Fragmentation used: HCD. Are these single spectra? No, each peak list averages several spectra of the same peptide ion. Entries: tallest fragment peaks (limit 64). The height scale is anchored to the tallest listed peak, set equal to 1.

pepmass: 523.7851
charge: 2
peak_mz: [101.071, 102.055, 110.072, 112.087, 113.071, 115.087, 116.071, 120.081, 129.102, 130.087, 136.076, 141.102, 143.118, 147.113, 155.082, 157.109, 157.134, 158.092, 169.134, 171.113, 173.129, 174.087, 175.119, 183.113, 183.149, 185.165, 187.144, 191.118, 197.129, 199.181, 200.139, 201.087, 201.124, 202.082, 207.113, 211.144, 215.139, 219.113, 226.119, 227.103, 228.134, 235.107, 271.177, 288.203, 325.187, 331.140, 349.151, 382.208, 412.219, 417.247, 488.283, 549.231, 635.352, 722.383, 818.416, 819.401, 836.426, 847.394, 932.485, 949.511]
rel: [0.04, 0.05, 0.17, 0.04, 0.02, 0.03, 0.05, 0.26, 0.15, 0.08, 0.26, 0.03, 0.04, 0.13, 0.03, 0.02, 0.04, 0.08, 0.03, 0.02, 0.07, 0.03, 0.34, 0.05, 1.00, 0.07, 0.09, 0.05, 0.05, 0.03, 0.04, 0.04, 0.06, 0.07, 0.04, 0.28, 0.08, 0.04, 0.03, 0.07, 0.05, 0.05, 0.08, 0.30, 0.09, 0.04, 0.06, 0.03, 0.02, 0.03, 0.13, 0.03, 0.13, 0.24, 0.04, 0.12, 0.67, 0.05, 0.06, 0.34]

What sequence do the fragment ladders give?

The 2+ precursor at m/z 523.7851 corresponds to a neutral mass of 1045.556 Da.

y fragments, read from the C-terminus, starting with one water and one proton (19.018):
y1 175.119: +156.101 = R
y2 288.203: +113.084 = L/I
y3 417.247: +129.044 = E
y4 488.283: +71.036 = A
y5 635.352: +147.069 = F
y6 722.383: +87.031 = S
y7 836.426: +114.043 = N
y8 949.511: +113.085 = L/I
From the end of the y ladder to the whole peptide (MH+): 97.05 = P

b fragments, read from the N-terminus, starting with one proton (1.007):
b2 211.144: +210.137 = possibly L/I + P (order not shown)
b3 325.187: +114.043 = N
b4 412.219: +87.032 = S

Record: peptide PLNSFAELR, matched; mass 1045.556 Da, calculated. The ladders do not distinguish L from I.

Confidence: 0.99
Peaks accounted for: Imm-E 102.055 | Imm-R-NH3 112.087 | Imm-F 120.081 | y1-H2O 157.109 | y1-NH3 158.092 | int NS-CO 174.087 | y1 175.119 | a2 183.149 | int FA-CO 191.118 | int LN-CO 200.139 | int AE 201.087 | int NS 202.082 | int SF-CO 207.113 | b2 211.144 | int FA 219.113 | int LN 228.134 | int SF 235.107 | y2-NH3 271.177 | y2 288.203 | b3 325.187 | int NSF-H2O 331.140 | int NSF 349.151 | b4 412.219 | y3 417.247 | y4 488.283 | y5 635.352 | y6 722.383 | y7-H2O 818.416 | y7-NH3 819.401 | y7 836.426 | y8-NH3 932.485 | y8 949.511